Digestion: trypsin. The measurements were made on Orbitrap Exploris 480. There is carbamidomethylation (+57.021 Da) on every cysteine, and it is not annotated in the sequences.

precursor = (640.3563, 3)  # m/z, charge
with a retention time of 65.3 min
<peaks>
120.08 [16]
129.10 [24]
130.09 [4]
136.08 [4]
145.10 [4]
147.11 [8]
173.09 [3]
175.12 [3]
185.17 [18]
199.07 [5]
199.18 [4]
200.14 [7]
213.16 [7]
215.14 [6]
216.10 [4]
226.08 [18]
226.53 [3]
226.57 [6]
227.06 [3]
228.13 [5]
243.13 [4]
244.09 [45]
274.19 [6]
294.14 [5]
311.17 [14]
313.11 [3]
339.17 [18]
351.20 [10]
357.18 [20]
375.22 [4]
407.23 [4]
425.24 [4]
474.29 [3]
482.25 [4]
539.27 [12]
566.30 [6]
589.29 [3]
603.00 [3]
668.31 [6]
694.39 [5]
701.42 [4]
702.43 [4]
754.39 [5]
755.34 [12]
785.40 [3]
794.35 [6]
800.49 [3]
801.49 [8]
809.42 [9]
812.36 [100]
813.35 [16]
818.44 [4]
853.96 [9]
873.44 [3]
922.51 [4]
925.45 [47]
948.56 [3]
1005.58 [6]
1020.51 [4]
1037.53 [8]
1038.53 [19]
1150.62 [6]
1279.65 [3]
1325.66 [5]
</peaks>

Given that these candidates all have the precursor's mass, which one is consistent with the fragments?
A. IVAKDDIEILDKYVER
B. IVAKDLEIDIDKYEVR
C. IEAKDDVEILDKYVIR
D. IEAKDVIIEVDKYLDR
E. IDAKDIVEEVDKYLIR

B. Counting the matched b and y ions gives 9 for A, 13 for B, 2 for C, 7 for D and 1 for E.

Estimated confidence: 99%
Fragment matches: 185.17 -> a2 | 853.96 -> y14++ | 809.42 -> y6 | 1037.53 -> y8 | 213.16 -> b2 | 274.19 -> y2 | 566.30 -> y4 | 1150.62 -> y9 | 754.39 -> y12++ | 694.39 -> y5 | 922.51 -> y7 | 818.44 -> y13++ | 136.08 -> imm(Y) | 1279.65 -> y10 | 175.12 -> y1
Looks chimeric with: ENLLGSEGMGFK, charge 2, m/z 641.31; its peaks: 147.11 -> y1 | 244.09 -> b2 | 351.20 -> y3 | 357.18 -> b3 | 482.25 -> y4 | 539.27 -> y5 | 668.31 -> y6 | 755.34 -> y7 | 812.36 -> y8 | 925.45 -> y9 | 1038.53 -> y10